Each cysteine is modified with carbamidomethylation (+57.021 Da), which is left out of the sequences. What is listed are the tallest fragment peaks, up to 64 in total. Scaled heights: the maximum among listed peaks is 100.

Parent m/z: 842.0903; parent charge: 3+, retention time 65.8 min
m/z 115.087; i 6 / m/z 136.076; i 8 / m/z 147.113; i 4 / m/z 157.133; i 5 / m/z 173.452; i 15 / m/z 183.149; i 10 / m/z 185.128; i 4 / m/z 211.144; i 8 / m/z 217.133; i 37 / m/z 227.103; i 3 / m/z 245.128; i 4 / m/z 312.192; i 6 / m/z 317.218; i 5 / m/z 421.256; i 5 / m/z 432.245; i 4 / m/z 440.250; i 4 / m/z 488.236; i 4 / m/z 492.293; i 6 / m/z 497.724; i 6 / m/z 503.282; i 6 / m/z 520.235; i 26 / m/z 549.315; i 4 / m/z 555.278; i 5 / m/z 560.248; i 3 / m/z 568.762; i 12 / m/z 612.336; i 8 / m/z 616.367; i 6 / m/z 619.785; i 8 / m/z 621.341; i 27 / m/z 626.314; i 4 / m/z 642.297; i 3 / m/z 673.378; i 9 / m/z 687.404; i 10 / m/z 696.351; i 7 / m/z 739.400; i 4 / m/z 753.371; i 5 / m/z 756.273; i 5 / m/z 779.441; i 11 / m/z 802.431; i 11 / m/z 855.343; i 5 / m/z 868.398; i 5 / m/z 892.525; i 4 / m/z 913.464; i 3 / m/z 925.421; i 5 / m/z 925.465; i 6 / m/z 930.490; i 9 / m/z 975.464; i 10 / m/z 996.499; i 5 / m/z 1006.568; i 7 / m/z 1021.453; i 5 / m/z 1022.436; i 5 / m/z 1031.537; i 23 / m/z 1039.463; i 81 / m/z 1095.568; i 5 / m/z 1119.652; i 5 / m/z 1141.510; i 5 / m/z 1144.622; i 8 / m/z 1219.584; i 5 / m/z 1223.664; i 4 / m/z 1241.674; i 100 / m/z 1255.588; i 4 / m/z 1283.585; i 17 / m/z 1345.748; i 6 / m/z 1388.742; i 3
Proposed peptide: AIVHAGM[Oxidation]GN[Deamidated]GNPFPLTQDALADAVK
Reliability: very strong, 99%
PTMs: oxidation on M7 and deamidation on N9
Explained intensity: 81%
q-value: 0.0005
From protein: L-asparagine amidohydrolase (ansA, A0AA86AQI4)
Organism: Sulfurospirillum multivorans
Measured neutral mass: 2523.249 Da
Stretches of unproven order: A1-I2, V3-H4, A23-V24
Fragment matches: 1241.674: y12, 1039.463: b11, 217.133: internal PF-CO, 621.341: y12++, 520.235: b11++, 1031.537: y10, 1283.585: b13, 568.762: b12++, 802.431: y8, 687.404: y7, 183.149: internal PL-CO, 975.464: b11-CH4SO, 930.490: y9, 612.336: y12-H2O++, 1144.622: y11, 211.144: internal PL, 696.351: b7, 503.282: y5, 616.367: y6, 492.293: b5, 312.192: internal PLT, 1219.584: b13-CH4SO, 753.371: b8, 868.398: b9, 317.218: y3, 555.278: internal PLTQD, 1022.436: b11-NH3, 421.256: b4, 925.421: b10, 157.133: a2, 1021.453: b11-H2O, 147.113: y1, 432.245: y4, 1255.588: a13, 185.128: b2, 245.128: internal PF, 1223.664: y12-H2O, 626.314: internal PLTQDA, 440.250: internal PLTQ, 549.315: b6, 642.297: b13++, 913.464: y9-NH3, 1388.742: y13, 560.248: b12-NH3++

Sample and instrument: Organisms in this study: Sulfurospirillum multivorans and Sulfurospirillum cavolei NBRC 109482. The proteins were cleaved with trypsin. The mass spectrometer used was Orbitrap Fusion, with HCD as the fragmentation method.